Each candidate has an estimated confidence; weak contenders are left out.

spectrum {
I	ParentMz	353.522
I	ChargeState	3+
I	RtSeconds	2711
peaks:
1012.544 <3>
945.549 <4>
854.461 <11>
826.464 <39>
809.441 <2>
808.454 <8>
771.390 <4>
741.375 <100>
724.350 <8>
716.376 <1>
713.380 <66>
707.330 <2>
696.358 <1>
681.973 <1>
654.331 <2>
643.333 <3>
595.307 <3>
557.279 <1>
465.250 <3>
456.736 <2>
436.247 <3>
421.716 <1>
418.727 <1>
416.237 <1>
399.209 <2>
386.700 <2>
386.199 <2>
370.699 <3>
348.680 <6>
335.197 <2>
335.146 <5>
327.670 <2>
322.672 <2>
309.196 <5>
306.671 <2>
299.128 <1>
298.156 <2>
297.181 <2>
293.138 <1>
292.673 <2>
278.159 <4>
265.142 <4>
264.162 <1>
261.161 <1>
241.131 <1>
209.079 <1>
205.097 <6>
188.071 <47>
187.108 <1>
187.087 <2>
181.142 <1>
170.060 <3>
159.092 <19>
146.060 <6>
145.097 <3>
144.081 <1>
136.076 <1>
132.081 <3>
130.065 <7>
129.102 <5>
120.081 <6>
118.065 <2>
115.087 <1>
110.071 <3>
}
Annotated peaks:
205.097 → y(1) +W
399.209 → b(4)
278.159 → b(5) 2+ +R
306.671 → b(6) 2+ +G
741.375 → b(7) +E
854.461 → b(8) +L
187.087 → y(1)-H2O
595.307 → b(6)-NH3
298.156 → b(6)-NH3 2+
724.350 → b(7)-NH3
418.727 → b(8)-H2O 2+
713.380 → a(7)
826.464 → a(8)
159.092 → Imm-W
Best candidate: RGANRGELW, 0.99
Modified residues: none
Formula: C45H71N17O13
Theoretical neutral mass: 1057.5417 Da
Explained intensity: 60%
Bond coverage: 5 of 8
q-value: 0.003
Order taken from the database: R1-N4

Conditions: The specimen is from Homo sapiens. Frozen tumour tissue was homogenised and lysed in CHAPS. MHC I complexes were immunoprecipitated with W6/32, eluted with acid and peptides desalted on C18 stage tips. Runs used a nanoLC Aurora 25 cm C18 column with a 106 min gradient on an Orbitrap Ascend in DDA mode. Conditions of this sample: material: primary tumor tissue (colon); clinical group: colorectal adenocarcinoma; extract: HLA class I peptides (W6/32 immunoprecipitation). No protease was added before measurement. Spectra from Orbitrap Ascend.